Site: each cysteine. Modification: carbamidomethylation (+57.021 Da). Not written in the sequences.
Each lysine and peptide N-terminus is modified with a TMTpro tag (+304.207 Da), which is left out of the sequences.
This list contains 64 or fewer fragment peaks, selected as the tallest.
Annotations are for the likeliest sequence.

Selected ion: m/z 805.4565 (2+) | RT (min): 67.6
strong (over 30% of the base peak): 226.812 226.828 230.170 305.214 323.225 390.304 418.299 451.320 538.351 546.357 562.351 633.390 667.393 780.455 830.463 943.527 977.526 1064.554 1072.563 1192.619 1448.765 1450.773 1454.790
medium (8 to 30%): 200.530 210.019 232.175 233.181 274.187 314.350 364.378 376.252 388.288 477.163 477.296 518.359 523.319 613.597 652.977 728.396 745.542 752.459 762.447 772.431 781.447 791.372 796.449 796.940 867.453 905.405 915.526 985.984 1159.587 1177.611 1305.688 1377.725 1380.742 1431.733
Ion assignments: 305.214 = cleaved tag, 390.304 = a1, 418.299 = b1, 451.320 = y1, 518.359 = a2, 538.351 = y2, 546.357 = b2, 633.390 = b3, 667.393 = y3, 752.459 = a4, 762.447 = b4-H2O, 780.455 = b4, 796.449 = precursor-H2O 2+, 796.940 = precursor-NH3 2+, 830.463 = y4, 915.526 = a5, 943.527 = b5, 977.526 = y5, 1064.554 = y6, 1072.563 = b6, 1159.587 = b7, 1192.619 = y7
Peptide call: LQSFYESK
Confidence: very high
Elemental formula: C62[13C]14H118N12[15N]4O21
Monoisotopic mass: 1608.9009 Da
Precursor error: -1.5 ppm
Explained intensity: 49%
Precursor neutral mass: 1608.898 Da
Residues whose order the peaks leave open: none

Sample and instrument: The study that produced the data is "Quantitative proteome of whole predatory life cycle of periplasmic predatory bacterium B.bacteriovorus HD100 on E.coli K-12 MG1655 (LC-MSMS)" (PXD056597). Origin (species): Bdellovibrio bacteriovorus HD100. The study measures the proteome of the predatory bacterium Bdellovibrio bacteriovorus HD100 across its whole predatory life cycle on Escherichia coli K-12 MG1655 prey, sampling from 15 min to 7 h after mixing, plus attack-phase predator and prey-only controls. Each biological replicate (five in total) was TMTpro 18-plex labelled with a pooled reference, then fractionated at high pH before LC-MS/MS. Recorded for this sample: strain: HD100 and K-12 MG1655; material: cell pellet; genotype: wild type; medium: Ca/HEPES buffer. The protease here was trypsin. For these measurements the instrument was Orbitrap Fusion Lumos.